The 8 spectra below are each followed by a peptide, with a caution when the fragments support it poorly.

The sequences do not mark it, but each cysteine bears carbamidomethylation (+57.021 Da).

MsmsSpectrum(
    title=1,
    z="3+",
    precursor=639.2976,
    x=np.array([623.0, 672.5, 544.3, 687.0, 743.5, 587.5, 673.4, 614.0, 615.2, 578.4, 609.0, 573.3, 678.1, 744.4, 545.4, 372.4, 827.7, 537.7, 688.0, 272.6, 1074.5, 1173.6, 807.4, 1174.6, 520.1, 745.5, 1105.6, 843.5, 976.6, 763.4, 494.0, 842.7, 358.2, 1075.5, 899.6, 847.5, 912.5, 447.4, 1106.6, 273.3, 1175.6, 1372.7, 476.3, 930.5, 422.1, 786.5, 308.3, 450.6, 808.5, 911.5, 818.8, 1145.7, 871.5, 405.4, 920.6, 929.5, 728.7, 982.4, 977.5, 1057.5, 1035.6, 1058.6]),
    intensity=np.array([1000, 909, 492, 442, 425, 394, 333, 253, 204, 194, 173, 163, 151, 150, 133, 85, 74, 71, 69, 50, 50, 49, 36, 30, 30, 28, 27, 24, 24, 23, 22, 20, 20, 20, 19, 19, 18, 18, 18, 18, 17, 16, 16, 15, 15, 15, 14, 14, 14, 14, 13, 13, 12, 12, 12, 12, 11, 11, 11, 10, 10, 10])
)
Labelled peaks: 272.6 -> y4++ | 358.2 -> b6++ | 372.4 -> y7++ | 494.0 -> y10++ | 544.3 -> y4 | 545.4 -> y4 iso1 | 578.4 -> b12-H2O++ | 587.5 -> b12++ | 614.0 -> b13-H2O++ | 623.0 -> b13++ | 672.5 -> y6 | 673.4 -> y6 iso1 | 678.1 -> b15-H2O++ | 687.0 -> b15++ | 743.5 -> y7 | 744.4 -> y7 iso1 | 827.7 -> y17++ | 842.7 -> y8 | 843.5 -> b8 | 1074.5 -> b11 | 1075.5 -> b11 iso1 | 1173.6 -> b12 | 1174.6 -> b12 iso1 | 1372.7 -> b15
Best candidate: YVEEHGAGSSGVAGAPE[+14.0157]ER
Reliability: toss-up, 45%
Could also be: YVEEHGAGSSGVAGAPEE[+14.0157]R (toss-up, 45%)
Too few site-determining ions to place the modification firmly.

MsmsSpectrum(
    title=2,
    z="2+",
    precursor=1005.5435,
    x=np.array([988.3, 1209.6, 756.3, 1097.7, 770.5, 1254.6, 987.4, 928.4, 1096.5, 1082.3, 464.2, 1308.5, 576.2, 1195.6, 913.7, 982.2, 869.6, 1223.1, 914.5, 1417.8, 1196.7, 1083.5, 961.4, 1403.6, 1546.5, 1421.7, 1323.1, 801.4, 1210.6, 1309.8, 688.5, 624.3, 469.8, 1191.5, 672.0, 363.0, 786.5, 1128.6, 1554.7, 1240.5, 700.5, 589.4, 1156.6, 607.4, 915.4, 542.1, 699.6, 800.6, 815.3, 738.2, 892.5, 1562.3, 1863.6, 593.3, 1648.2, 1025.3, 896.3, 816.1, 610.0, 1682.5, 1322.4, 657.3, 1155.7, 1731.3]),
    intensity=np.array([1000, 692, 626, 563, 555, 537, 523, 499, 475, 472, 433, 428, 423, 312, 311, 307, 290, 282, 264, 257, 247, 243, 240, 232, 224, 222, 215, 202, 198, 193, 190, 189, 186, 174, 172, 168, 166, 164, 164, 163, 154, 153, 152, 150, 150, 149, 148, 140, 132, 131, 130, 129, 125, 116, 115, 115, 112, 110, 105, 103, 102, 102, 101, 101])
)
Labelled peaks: 363.0 -> y3 | 464.2 -> y4 | 589.4 -> b5 | 607.4 -> y5 | 688.5 -> b6 | 770.5 -> y6 | 801.4 -> b7 | 869.6 -> y7 | 913.7 -> y15++ | 982.2 -> y8 | 1096.5 -> y9 | 1209.6 -> y10 | 1210.6 -> y10 iso1 | 1240.5 -> b11 | 1421.7 -> y12
Best candidate: LAEQFVLLNLVYE[+14.0157]TTDK
Reliability: toss-up, 60%
Could also be: none of these (toss-up, 40%)

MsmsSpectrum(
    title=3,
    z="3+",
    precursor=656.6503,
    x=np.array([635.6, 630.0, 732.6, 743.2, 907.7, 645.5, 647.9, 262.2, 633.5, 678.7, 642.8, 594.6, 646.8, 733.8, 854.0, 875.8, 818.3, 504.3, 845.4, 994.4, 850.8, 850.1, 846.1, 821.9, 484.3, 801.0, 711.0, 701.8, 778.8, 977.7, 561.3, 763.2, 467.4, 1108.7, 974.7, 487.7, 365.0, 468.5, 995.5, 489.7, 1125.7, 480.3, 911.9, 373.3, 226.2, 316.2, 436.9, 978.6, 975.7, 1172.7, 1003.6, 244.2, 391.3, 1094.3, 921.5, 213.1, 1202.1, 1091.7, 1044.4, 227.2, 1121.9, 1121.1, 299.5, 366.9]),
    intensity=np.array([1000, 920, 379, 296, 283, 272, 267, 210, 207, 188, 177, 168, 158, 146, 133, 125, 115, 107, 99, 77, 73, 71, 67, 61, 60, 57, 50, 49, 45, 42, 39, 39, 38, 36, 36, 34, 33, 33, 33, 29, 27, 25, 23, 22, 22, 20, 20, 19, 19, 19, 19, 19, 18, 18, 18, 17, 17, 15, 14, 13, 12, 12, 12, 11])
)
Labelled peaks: 262.2 -> y2 | 484.3 -> b4 | 487.7 -> y8++ | 504.3 -> y4 | 633.5 -> y5 | 642.8 -> y10++ | 678.7 -> y11++ | 732.6 -> y6 | 743.2 -> y12++ | 850.1 -> y14++ | 854.0 -> b14++ | 907.7 -> y15++ | 974.7 -> y8 | 975.7 -> y8 iso1 | 994.4 -> b8 | 995.5 -> b8 iso1
Best candidate: [+26.0157]-KDVDEAYM[+15.9949]NKVELESR
Reliability: very likely, 85%
Could also be: none of these (long shot, 15%)
PTMs: an acetaldehyde adduct on the N-terminus and oxidation on M8
Share of listed intensity explained: 35%
Bonds covered: 10 of 15
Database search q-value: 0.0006

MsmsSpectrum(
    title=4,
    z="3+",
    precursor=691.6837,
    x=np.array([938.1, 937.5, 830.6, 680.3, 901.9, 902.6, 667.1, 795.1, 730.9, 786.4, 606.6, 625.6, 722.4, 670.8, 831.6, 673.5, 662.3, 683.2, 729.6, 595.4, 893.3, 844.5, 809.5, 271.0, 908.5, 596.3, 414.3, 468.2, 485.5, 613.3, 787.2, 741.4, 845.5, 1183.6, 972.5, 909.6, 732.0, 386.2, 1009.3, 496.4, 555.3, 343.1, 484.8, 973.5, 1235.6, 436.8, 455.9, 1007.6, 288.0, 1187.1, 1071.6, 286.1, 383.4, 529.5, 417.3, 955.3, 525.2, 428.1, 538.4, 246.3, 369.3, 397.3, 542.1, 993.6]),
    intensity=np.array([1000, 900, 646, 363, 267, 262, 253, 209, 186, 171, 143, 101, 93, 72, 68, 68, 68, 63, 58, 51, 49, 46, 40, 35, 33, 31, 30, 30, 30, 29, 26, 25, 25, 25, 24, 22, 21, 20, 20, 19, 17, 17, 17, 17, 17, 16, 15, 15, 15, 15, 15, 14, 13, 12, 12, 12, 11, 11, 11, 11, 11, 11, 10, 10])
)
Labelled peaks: 271.0 -> b3 | 386.2 -> a4 | 414.3 -> b4 | 468.2 -> b5-NH3 | 595.4 -> b6-H2O | 613.3 -> b6 | 625.6 -> y16+++ | 667.1 -> y11++ | 730.9 -> y12++ | 741.4 -> b7 | 795.1 -> y13++ | 830.6 -> y14++ | 901.9 -> y15++ | 937.5 -> y16++ | 1183.6 -> b11-H2O
Best candidate: AQAE[+14.0157]AQQPTFDALRDELR
Reliability: very likely, 90%
PTMs: methylation on E4
Share of listed intensity explained: 47%
Bonds covered: 6 of 17
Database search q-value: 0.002

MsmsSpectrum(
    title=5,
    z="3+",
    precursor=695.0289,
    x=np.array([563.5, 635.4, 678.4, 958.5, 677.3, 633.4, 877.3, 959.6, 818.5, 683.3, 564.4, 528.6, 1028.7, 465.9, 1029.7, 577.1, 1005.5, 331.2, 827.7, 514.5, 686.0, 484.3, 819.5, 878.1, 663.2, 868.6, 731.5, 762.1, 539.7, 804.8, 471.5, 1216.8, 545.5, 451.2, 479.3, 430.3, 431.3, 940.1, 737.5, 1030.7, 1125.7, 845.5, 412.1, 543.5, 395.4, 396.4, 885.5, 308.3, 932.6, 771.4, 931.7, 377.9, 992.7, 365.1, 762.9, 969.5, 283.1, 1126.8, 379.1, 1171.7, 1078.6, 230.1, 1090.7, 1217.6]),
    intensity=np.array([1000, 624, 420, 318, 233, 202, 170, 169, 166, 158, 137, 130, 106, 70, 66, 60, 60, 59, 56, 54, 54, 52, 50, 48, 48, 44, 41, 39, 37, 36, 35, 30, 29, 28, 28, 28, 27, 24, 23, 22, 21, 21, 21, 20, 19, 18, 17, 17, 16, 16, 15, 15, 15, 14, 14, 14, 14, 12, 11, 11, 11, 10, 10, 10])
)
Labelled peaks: 331.2 -> y3 | 430.3 -> y4 | 528.6 -> b9++ | 543.5 -> y5 | 563.5 -> y11++ | 577.1 -> b10++ | 633.4 -> b11++ | 677.3 -> b12++ | 731.5 -> y7 | 762.1 -> b14-H2O++ | 818.5 -> y8 | 819.5 -> y8 iso1 | 827.7 -> b15++ | 877.3 -> b16++ | 958.5 -> b8 | 959.6 -> b8 iso1 | 1028.7 -> y10 | 1029.7 -> y10 iso1 | 1125.7 -> y11 | 1126.8 -> y11 iso1
Best candidate: LSSW[+31.9898]HTDVPPISSTLVPSK
Reliability: long shot, 30%
Could also be: none of these (likely, 70%)

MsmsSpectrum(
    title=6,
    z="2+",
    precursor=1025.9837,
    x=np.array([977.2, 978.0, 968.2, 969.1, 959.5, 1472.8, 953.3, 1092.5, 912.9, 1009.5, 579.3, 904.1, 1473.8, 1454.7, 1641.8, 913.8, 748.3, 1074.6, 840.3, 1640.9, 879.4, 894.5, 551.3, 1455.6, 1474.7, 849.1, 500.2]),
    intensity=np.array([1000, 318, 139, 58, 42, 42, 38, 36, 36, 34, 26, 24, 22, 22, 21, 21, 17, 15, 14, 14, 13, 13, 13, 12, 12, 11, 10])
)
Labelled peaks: 551.3 -> a5 | 579.3 -> b5 | 904.1 -> b18-H3PO4++ | 953.3 -> b18++ | 959.5 -> b9 | 977.2 -> p-H3PO4++ | 1092.5 -> y10 | 1454.7 -> y14-H2O | 1455.6 -> y14-H2O iso1 | 1472.8 -> y14 | 1473.8 -> y14 iso1 | 1640.9 -> y16
Best candidate: S[+79.9663]RSPAPPADKEAFAAEAQK
Reliability: toss-up, 45%
Could also be: SRS[+79.9663]PAPPADKEAFAAEAQK (toss-up, 40%)
Too few site-determining ions to place the modification firmly.

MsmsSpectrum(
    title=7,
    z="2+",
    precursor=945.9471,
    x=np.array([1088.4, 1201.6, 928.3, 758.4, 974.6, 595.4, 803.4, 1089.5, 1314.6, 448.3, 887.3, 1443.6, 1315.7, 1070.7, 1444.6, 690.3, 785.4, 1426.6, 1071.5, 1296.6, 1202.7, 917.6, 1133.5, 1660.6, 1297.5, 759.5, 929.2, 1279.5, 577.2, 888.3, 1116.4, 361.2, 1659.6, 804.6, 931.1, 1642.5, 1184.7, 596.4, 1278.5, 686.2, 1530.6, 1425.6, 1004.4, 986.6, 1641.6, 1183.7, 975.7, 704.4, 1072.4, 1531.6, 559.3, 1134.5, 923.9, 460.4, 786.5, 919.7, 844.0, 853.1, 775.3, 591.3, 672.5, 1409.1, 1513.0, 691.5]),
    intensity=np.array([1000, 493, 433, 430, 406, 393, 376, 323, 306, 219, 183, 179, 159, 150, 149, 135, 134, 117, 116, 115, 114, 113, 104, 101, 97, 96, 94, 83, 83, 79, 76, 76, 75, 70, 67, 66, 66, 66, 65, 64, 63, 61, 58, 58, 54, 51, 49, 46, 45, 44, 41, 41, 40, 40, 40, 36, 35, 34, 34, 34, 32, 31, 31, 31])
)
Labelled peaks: 361.2 -> y3 | 448.3 -> y4 or b4 | 559.3 -> b5-H2O | 577.2 -> b5 | 595.4 -> y5 | 596.4 -> y5 iso1 | 672.5 -> b6-H2O | 690.3 -> b6 | 691.5 -> b6 iso1 | 758.4 -> y6 | 759.5 -> y6 iso1 | 775.3 -> a7 | 785.4 -> b7-H2O | 786.5 -> b7-H2O iso1 | 803.4 -> b7 | 804.6 -> b7 iso1 | 853.1 -> y14++ | 887.3 -> y7 | 888.3 -> y7 iso1 | 917.6 -> b8 | 974.6 -> y8 | 975.7 -> y8 iso1 | 986.6 -> b9-H2O | 1004.4 -> b9 | 1088.4 -> y9 | 1089.5 -> y9 iso1 | 1116.4 -> b10-NH3 | 1133.5 -> b10 | 1134.5 -> b10 iso1 | 1183.7 -> y10-H2O | 1201.6 -> y10 | 1202.7 -> y10 iso1 | 1278.5 -> b11-H2O | 1279.5 -> b11-NH3 | 1296.6 -> b11 | 1297.5 -> b11 iso1 | 1314.6 -> y11 | 1315.7 -> y11 iso1 | 1426.6 -> b12-NH3 or y12-NH3 | 1443.6 -> y12 or b12 | 1530.6 -> b13 | 1531.6 -> b13 iso1 | 1641.6 -> b14-H2O | 1659.6 -> b14
Best candidate: VSAW[+3.9949]ELINSEYFSEGR
Reliability: very likely, 85%
Could also be: none of these (long shot, 15%)
PTMs: oxidation to kynurenine on W4
Share of listed intensity explained: 80%
Bonds covered: 10 of 15
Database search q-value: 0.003

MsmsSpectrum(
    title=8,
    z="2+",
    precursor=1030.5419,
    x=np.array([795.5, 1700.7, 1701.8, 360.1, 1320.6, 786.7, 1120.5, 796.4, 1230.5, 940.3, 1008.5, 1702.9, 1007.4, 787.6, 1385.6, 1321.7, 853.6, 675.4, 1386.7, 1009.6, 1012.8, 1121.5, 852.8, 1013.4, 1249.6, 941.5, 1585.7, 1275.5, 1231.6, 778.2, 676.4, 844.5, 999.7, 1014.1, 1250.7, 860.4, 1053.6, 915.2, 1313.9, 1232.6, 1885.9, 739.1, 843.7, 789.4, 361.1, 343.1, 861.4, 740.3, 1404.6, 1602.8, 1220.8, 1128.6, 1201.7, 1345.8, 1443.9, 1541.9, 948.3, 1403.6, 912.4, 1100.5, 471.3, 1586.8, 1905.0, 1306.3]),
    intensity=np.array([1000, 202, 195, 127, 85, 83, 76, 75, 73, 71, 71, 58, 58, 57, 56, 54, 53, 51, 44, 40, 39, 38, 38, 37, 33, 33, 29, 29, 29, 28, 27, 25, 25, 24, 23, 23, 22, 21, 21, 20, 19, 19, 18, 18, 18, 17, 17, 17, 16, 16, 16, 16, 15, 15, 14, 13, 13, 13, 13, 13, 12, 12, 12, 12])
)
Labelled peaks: 360.1 -> y3 | 361.1 -> y3 iso1 | 675.4 -> y6 | 676.4 -> y6 iso1 | 786.7 -> y14-H2O++ | 789.4 -> y7 | 795.5 -> y14++ | 852.8 -> y15++ | 860.4 -> y8 | 940.3 -> b8 | 941.5 -> b8 iso1 | 1007.4 -> y9 | 1053.6 -> b9 | 1120.5 -> y10 | 1121.5 -> y10 iso1 | 1249.6 -> y11 | 1250.7 -> y11 iso1 | 1320.6 -> y12 | 1321.7 -> y12 iso1 | 1385.6 -> b12 | 1386.7 -> b12 iso1 | 1585.7 -> b14 | 1586.8 -> b14 iso1 | 1700.7 -> b15 | 1701.8 -> b15 iso1 | 1885.9 -> b17
Best candidate: IIEDLRAQ[+0.9840]IFANTVDNAR
Reliability: near certain, 98%
PTMs: deamidation on Q8
Share of listed intensity explained: 70%
Bonds covered: 12 of 17
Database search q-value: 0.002

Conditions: Species sampled: Homo sapiens. Proteins were subjected to digestion with trypsin. MS2 resolution: low (0.5 m/z tolerance).